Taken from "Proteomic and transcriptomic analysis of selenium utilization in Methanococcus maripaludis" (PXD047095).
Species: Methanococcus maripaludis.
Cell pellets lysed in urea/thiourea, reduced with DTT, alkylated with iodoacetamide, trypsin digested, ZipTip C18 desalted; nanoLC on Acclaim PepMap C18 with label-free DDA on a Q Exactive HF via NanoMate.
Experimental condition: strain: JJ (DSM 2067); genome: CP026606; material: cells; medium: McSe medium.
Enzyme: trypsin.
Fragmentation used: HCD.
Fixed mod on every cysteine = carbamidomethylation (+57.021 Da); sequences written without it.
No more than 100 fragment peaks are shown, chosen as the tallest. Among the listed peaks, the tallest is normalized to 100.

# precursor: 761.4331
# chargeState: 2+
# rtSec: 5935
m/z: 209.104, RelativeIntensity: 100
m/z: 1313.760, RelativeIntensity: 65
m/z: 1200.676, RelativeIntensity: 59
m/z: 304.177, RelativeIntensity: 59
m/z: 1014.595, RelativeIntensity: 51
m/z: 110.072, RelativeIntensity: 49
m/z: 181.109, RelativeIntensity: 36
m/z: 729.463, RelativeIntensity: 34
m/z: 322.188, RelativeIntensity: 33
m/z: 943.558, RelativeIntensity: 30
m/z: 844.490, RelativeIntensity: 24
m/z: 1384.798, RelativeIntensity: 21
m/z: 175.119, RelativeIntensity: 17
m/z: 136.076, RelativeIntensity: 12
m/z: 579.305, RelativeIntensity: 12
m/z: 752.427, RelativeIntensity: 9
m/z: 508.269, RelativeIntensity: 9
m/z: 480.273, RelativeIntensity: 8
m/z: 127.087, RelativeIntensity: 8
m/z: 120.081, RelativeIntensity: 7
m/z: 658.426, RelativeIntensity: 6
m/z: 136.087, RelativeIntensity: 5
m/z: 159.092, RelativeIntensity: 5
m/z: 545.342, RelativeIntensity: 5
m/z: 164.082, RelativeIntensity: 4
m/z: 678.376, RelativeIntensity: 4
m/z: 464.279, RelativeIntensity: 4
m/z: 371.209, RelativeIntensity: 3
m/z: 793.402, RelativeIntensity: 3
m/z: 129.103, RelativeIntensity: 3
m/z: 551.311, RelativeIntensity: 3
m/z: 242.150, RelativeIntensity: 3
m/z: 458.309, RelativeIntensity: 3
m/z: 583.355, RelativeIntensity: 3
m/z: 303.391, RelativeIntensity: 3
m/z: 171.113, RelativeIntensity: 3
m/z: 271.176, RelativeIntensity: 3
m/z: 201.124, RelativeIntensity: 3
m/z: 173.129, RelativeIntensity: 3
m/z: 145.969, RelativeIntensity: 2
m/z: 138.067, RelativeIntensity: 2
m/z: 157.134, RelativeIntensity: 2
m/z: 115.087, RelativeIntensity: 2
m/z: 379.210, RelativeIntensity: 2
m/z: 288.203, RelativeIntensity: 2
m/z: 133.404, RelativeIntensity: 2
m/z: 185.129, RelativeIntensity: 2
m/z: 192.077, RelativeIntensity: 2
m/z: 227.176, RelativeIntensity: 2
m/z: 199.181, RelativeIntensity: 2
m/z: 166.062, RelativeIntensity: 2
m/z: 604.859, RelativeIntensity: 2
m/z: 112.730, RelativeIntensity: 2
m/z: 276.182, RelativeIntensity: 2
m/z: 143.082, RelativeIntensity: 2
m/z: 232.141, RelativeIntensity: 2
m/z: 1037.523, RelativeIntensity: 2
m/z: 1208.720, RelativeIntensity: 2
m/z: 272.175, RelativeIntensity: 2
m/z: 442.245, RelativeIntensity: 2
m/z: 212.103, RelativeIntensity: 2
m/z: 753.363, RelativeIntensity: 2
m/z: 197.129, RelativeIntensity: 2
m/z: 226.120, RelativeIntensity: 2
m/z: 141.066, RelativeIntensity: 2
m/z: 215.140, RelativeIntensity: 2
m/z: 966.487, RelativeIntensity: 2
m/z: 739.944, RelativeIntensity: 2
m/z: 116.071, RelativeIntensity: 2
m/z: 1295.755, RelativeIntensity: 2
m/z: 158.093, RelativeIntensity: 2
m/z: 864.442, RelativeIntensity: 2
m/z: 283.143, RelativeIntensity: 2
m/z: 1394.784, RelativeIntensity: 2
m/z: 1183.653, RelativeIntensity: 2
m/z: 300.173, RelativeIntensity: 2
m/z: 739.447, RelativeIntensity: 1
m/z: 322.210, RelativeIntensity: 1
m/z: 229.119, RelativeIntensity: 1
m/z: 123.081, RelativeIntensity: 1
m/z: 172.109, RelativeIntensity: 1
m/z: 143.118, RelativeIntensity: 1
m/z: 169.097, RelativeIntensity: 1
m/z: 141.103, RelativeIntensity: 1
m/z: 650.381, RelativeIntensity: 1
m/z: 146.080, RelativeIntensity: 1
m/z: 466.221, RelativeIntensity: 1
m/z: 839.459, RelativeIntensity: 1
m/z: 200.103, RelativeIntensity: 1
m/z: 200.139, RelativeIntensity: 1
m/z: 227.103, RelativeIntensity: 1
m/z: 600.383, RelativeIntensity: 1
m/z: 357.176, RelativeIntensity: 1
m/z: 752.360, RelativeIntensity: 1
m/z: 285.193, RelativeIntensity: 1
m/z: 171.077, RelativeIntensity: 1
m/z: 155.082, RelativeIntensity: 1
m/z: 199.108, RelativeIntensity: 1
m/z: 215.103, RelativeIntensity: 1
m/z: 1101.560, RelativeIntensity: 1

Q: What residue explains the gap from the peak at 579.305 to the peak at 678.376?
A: gap=99.071; residue=valine (V); residue mass=99.068

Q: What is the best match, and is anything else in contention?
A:
#1 HALWAVDALSGIIR | secure

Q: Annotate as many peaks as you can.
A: b2 at 209.104, y12 at 1313.760, y11 at 1200.676, b3-H2O at 304.177, y10 at 1014.595, immonium H at 110.072, a2 at 181.109, y7 at 729.463, b3 at 322.188, y9 at 943.558, y8 at 844.490, y13 at 1384.798, y1 at 175.119, b5 at 579.305, prec-H2O^2+ at 752.427, b4 at 508.269, a4 at 480.273, y6 at 658.426, immonium W at 159.092, y5 at 545.342, b6 at 678.376, internal ALW at 371.209, b7 at 793.402, a5 at 551.311, y4 at 458.309, internal AV at 171.113, y2-NH3 at 271.176, internal LS at 201.124, internal LS-CO at 173.129, internal AL-CO at 157.134, y2 at 288.203, internal AL at 185.129, internal II at 227.176, internal II-CO at 199.181, internal LW-CO at 272.175, internal ALWA at 442.245, y12-H2O at 1295.755, y1-NH3 at 158.093, b8 at 864.442, y11-NH3 at 1183.653, internal LW at 300.173, internal AV-CO at 143.118, a6 at 650.381, internal AVDA at 357.176, internal VD at 215.103

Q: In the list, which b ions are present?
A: b2, b3, b4, b5, b6, b7 and b8.

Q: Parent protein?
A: Putative hydrolase (HD superfamily) (HNP85_000829, A0A8T4GZS3), residues 108 to 121 (other genes whose proteins hold it: 9).

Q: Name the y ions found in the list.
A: y1, y2, y4, y5, y6, y7, y8, y9, y10, y11, y12 and y13.